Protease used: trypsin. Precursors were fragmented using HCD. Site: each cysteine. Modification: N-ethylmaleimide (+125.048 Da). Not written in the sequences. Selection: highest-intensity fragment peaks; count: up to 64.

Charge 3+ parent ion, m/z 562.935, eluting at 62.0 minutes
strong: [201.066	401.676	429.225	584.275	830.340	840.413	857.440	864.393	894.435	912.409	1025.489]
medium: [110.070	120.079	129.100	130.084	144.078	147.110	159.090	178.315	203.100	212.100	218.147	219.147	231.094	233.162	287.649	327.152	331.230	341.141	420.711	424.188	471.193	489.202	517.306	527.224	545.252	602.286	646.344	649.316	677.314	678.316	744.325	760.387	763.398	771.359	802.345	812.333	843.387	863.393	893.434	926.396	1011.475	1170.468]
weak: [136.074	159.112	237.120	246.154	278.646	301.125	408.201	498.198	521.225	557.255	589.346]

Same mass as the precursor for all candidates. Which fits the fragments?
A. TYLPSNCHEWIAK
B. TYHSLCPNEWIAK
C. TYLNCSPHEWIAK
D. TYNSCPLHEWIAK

Choice B (TYHSLCPNEWIAK).

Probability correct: 0.99
Fragment matches: 110.070 [imm. H] | 129.100 [y1-H2O+] | 130.084 [y1-NH3+] | 136.074 [imm. Y] | 147.110 [y1+] | 159.090 [imm. W] | 212.100 [int(PN)] | 218.147 [y2+] | 237.120 [a2+] | 301.125 [int(YH)] | 331.230 [y3+] | 341.141 [int(PNE)] | 420.711 [y7-NH3++] | 429.225 [y7++] | 471.193 [b4-H2O+] | 489.202 [b4+] | 517.306 [y4+] | 521.225 [b8++] | 557.255 [precursor-NH3+++] | 584.275 [b5-H2O+] | 602.286 [b5+] | 646.344 [y5+] | 760.387 [y6+] | 802.345 [a6+] | 812.333 [b6-H2O+] | 830.340 [b6+] | 840.413 [y7-NH3+] | 857.440 [y7+] | 1170.468 [b9+]